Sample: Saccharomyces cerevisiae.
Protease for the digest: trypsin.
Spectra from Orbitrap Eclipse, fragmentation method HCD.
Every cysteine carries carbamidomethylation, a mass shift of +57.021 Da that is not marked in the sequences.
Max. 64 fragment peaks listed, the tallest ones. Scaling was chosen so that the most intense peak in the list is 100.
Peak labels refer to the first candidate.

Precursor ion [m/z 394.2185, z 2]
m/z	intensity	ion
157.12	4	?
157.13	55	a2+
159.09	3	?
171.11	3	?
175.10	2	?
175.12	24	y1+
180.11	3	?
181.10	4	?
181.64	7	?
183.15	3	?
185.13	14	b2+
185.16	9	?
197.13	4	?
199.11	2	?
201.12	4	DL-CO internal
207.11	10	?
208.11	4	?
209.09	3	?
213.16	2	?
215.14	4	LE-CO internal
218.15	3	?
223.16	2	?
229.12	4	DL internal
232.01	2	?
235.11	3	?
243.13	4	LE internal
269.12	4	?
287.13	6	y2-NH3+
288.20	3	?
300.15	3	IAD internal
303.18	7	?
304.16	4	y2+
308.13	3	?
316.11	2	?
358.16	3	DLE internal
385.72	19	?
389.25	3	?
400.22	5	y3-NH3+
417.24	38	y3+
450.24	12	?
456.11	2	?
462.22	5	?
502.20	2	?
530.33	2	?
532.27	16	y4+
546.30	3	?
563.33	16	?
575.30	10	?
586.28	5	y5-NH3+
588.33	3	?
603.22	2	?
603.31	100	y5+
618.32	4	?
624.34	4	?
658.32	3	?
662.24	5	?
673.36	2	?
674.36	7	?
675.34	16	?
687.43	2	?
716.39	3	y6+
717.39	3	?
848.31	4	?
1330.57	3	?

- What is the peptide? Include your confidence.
  AIADLER (0.99)

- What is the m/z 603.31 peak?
  The annotation at m/z 603.31 is y5+, which stands for the last 5 residues (ADLER), charge 1+.